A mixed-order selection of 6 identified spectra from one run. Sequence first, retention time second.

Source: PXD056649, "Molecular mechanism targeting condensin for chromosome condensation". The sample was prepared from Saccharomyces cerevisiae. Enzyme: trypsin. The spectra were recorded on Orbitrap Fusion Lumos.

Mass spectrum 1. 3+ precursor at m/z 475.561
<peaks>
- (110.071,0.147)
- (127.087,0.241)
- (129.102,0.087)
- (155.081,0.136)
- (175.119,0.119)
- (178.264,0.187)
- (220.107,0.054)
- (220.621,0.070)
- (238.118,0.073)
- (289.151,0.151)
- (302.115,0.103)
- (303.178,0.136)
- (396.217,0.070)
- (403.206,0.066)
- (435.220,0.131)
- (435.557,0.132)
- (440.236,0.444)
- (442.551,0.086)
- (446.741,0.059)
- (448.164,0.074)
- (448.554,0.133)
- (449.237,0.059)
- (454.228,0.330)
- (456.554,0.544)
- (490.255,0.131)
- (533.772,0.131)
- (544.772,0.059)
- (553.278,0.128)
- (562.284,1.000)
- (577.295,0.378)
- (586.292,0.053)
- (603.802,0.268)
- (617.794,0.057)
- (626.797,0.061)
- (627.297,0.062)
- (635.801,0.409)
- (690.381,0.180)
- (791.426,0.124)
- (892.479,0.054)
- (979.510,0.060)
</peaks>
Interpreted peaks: [(175.119, "y1"), (303.178, "y2"), (440.236, "y3"), (220.621, "y3++"), (577.295, "y4"), (289.151, "y4++"), (690.381, "y5"), (791.426, "y6"), (396.217, "y6++"), (892.479, "y7"), (446.741, "y7++"), (979.510, "y8"), (490.255, "y8++"), (533.772, "y9++"), (562.284, "y10++"), (635.801, "y11++"), (456.554, "y12+++"), (155.081, "b2"), (302.115, "b3"), (553.278, "y10-H2O++"), (603.802, "y11-CH4SO++"), (626.797, "y11-H2O++"), (238.118, "b3-CH4SO"), (127.087, "a2"), (454.228, "precursor-CH4SO+++"), (110.071, "imm H"), (627.297, "y11-H2O++ iso1")]
Shortlist: {"GPM(ox)GSSTTLHHQR": "99%"}
RT: 30.1 min

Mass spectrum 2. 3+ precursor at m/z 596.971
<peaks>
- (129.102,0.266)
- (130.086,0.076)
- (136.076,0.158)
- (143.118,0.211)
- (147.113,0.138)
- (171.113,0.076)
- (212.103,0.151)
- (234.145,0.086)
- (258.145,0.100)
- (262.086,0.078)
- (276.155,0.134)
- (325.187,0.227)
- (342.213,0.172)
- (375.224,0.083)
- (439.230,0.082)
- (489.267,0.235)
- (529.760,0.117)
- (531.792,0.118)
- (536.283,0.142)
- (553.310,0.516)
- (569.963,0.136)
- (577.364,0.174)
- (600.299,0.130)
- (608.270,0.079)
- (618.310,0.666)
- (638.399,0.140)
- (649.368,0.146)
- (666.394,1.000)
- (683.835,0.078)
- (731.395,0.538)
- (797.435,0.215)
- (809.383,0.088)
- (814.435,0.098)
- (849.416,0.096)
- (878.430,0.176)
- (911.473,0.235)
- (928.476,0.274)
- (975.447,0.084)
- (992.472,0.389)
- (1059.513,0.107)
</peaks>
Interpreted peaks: [(147.113, "y1"), (276.155, "y2"), (375.224, "y3"), (489.267, "y4"), (618.310, "y5"), (731.395, "y6"), (878.430, "y7"), (992.472, "y8"), (342.213, "b3"), (553.310, "b5"), (666.394, "b6"), (797.435, "b7"), (911.473, "b8"), (529.760, "b9++"), (129.102, "y1-H2O"), (130.086, "y1-NH3"), (258.145, "y2-H2O"), (600.299, "y5-H2O"), (814.435, "y7-CH4SO"), (928.476, "y8-CH4SO"), (975.447, "y8-NH3"), (1059.513, "y9-CH4SO"), (325.187, "b3-NH3"), (536.283, "b5-NH3"), (649.368, "b6-NH3"), (638.399, "a6"), (212.103, "internal-NP"), (262.086, "internal-NM(ox)"), (439.230, "internal-NPNI")]
Shortlist: {"KVNPNIMNM(ox)IENVEK": "99%"}
RT: 73.5 min

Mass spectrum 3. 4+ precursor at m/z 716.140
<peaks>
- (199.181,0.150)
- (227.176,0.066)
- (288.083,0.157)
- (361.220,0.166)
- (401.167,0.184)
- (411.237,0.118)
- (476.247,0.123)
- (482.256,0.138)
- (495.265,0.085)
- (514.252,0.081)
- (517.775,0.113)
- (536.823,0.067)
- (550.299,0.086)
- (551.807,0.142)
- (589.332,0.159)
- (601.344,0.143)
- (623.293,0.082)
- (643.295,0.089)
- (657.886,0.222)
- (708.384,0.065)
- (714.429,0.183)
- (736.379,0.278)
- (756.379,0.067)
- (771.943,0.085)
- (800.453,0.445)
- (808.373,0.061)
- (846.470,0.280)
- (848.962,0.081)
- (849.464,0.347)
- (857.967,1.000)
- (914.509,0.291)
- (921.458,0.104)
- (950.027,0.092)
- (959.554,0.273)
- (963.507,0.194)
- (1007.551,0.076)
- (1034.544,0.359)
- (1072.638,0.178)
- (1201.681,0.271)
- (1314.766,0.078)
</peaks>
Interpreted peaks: [(361.220, "y3"), (476.247, "y4"), (589.332, "y5"), (846.470, "y7"), (959.554, "y8"), (1072.638, "y9"), (536.823, "y9++"), (1201.681, "y10"), (601.344, "y10++"), (1314.766, "y11"), (657.886, "y11++"), (714.429, "y12++"), (771.943, "y13++"), (800.453, "y14++"), (857.967, "y15++"), (914.509, "y16++"), (950.027, "y17++"), (227.176, "b2"), (550.299, "b5"), (736.379, "b6"), (849.464, "b7"), (963.507, "b8"), (482.256, "b8++"), (1034.544, "b9"), (517.775, "b9++"), (848.962, "y15-H2O++"), (199.181, "a2"), (708.384, "a6"), (288.083, "internal-DGD"), (401.167, "internal-LDGD")]
Shortlist: {"LIAHDWLNALDGDLIELLEKLDVSR": "99%"}
RT: 133.4 min

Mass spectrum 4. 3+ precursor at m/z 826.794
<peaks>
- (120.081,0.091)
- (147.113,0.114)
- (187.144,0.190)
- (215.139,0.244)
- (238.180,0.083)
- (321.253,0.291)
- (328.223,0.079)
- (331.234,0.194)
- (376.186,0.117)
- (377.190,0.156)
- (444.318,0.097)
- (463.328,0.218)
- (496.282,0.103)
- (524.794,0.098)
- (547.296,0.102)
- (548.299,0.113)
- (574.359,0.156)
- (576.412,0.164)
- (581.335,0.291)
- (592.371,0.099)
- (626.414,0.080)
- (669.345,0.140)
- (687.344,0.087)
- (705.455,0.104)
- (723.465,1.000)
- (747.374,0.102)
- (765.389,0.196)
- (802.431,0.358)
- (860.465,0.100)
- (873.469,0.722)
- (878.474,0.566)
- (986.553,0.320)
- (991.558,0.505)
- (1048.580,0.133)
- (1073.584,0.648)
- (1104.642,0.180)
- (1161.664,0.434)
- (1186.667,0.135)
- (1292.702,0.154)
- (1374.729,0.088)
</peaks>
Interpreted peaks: [(147.113, "y1"), (331.234, "y3"), (444.318, "y4"), (802.431, "y7"), (873.469, "y8"), (986.553, "y9"), (1073.584, "y10"), (1186.667, "y11"), (1374.729, "y13"), (765.389, "b7"), (878.474, "b8"), (991.558, "b9"), (496.282, "b9++"), (1104.642, "b10"), (1161.664, "b11"), (581.335, "b11++"), (1292.702, "b12"), (747.374, "b7-H2O"), (860.465, "b8-H2O")]
Shortlist: {"EQIHGSIIILGMLSLADNEIALK": "99%"}
RT: 135.0 min

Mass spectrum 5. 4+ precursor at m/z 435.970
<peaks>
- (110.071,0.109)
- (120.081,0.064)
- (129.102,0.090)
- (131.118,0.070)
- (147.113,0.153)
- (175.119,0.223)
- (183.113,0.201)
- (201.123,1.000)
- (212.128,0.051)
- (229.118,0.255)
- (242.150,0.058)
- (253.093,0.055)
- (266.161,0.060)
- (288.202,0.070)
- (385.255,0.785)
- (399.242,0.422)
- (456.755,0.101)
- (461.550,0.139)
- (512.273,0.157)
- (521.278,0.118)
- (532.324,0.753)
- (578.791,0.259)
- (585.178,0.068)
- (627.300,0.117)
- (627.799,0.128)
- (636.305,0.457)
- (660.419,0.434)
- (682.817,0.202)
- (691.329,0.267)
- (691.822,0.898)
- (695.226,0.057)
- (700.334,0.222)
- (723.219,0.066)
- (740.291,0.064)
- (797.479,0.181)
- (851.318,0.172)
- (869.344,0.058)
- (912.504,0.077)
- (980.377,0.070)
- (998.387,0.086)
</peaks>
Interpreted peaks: [(175.119, "y1"), (288.202, "y2"), (385.255, "y3"), (532.324, "y4"), (660.419, "y5"), (797.479, "y6"), (399.242, "y6++"), (912.504, "y7"), (456.755, "y7++"), (521.278, "y8++"), (578.791, "y9++"), (636.305, "y10++"), (700.334, "y11++"), (229.118, "b2"), (512.273, "y8-H2O++"), (627.300, "y10-H2O++"), (691.329, "y11-H2O++"), (691.822, "y11-NH3++"), (201.123, "a2"), (242.150, "internal-LQ"), (253.093, "internal-DH"), (266.161, "internal-HK"), (110.071, "imm H"), (120.081, "imm F"), (627.799, "y10-H2O++ iso1")]
Shortlist: {"LDLQDDEDHKFPIR": "99%"}
RT: 65.6 min

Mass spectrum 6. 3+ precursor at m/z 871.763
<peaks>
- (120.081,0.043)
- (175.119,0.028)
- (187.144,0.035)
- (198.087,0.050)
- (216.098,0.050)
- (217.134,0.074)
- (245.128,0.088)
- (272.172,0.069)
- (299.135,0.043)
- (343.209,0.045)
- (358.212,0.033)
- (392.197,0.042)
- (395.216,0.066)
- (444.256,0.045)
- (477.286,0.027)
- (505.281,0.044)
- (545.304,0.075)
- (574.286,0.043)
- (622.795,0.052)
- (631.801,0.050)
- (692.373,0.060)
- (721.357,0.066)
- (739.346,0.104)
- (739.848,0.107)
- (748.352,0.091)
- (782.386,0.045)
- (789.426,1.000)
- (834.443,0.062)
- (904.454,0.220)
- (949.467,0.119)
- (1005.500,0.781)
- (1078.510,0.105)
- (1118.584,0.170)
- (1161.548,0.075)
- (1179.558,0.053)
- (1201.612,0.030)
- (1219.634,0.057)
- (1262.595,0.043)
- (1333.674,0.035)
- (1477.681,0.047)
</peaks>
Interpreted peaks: [(175.119, "y1"), (272.172, "y2"), (343.209, "y3"), (444.256, "y4"), (545.304, "y5"), (692.373, "y6"), (789.426, "y7"), (395.216, "y7++"), (904.454, "y8"), (1005.500, "y9"), (1118.584, "y10"), (1219.634, "y11"), (1333.674, "y12"), (245.128, "b2"), (392.197, "b3"), (505.281, "b4"), (721.357, "b6"), (834.443, "b7"), (949.467, "b8"), (1078.510, "b9"), (1179.558, "b10"), (1201.612, "y11-H2O"), (1161.548, "b10-H2O"), (1262.595, "b11-H2O"), (1477.681, "b13-H2O"), (217.134, "a2"), (477.286, "a4"), (198.087, "internal-TN-H2O"), (216.098, "internal-TN"), (358.212, "internal-PFL"), (574.286, "internal-PFLTD"), (120.081, "imm F")]
Shortlist: {"FPFLTDIDETTNTITDPFTTAPR": "99%"}
RT: 124.5 min